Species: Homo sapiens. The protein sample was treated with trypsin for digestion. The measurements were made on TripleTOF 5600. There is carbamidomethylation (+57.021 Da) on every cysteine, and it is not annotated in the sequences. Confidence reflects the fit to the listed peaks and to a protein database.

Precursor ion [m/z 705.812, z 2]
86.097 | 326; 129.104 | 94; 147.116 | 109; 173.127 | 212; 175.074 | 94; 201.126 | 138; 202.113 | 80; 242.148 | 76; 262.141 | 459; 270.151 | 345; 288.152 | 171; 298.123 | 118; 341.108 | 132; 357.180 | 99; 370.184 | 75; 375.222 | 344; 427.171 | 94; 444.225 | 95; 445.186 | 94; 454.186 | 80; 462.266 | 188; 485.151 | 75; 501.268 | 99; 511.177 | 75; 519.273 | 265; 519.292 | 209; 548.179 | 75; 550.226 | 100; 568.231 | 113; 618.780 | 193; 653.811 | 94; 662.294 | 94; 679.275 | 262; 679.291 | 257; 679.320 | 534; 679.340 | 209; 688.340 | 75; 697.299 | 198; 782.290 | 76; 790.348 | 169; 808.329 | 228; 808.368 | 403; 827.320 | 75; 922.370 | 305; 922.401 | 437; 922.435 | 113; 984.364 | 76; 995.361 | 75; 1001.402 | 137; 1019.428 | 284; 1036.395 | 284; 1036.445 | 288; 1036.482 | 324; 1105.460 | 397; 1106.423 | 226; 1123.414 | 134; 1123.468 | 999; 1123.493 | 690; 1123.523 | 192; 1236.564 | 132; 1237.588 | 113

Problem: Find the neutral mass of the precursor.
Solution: Neutral mass = 2 × (m/z − 1.00728) = 1409.609 Da.

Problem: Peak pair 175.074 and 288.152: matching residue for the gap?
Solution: The gap amounts to 113.078; the matching residue is leucine or isoleucine (L/I) at residue mass 113.084.

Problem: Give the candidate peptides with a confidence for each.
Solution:
- SSLSNNECGSLDK, confident

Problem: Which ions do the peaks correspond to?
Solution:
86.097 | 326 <imm L/I>; 129.104 | 94 <y1-H2O>; 147.116 | 109 <unknown>; 173.127 | 212 <unknown>; 175.074 | 94 <b2>; 201.126 | 138 <unknown>; 202.113 | 80 <unknown>; 242.148 | 76 <unknown>; 262.141 | 459 <y2>; 270.151 | 345 <unknown>; 288.152 | 171 <b3>; 298.123 | 118 <unknown>; 341.108 | 132 <unknown>; 357.180 | 99 <b4-H2O>; 370.184 | 75 <unknown>; 375.222 | 344 <y3>; 427.171 | 94 <unknown>; 444.225 | 95 <unknown>; 445.186 | 94 <unknown>; 454.186 | 80 <unknown>; 462.266 | 188 <unknown>; 485.151 | 75 <unknown>; 501.268 | 99 <y5-H2O>; 511.177 | 75 <unknown>; 519.273 | 265 <y5>; 519.292 | 209 <unknown>; 548.179 | 75 <unknown>; 550.226 | 100 <unknown>; 568.231 | 113 <unknown>; 618.780 | 193 <y11++>; 653.811 | 94 <unknown>; 662.294 | 94 <y12++>; 679.275 | 262 <unknown>; 679.291 | 257 <unknown>; 679.320 | 534 <y6>; 679.340 | 209 <unknown>; 688.340 | 75 <unknown>; 697.299 | 198 <precursor-NH3++>; 782.290 | 76 <unknown>; 790.348 | 169 <y7-H2O>; 808.329 | 228 <unknown>; 808.368 | 403 <unknown>; 827.320 | 75 <unknown>; 922.370 | 305 <unknown>; 922.401 | 437 <y8>; 922.435 | 113 <unknown>; 984.364 | 76 <unknown>; 995.361 | 75 <unknown>; 1001.402 | 137 <unknown>; 1019.428 | 284 <y9-NH3>; 1036.395 | 284 <b10>; 1036.445 | 288 <y9>; 1036.482 | 324 <unknown>; 1105.460 | 397 <y10-H2O>; 1106.423 | 226 <y10-NH3>; 1123.414 | 134 <unknown>; 1123.468 | 999 <y10>; 1123.493 | 690 <unknown>; 1123.523 | 192 <unknown>; 1236.564 | 132 <y11>; 1237.588 | 113 <unknown>

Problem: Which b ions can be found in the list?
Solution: b2, b3 and b10.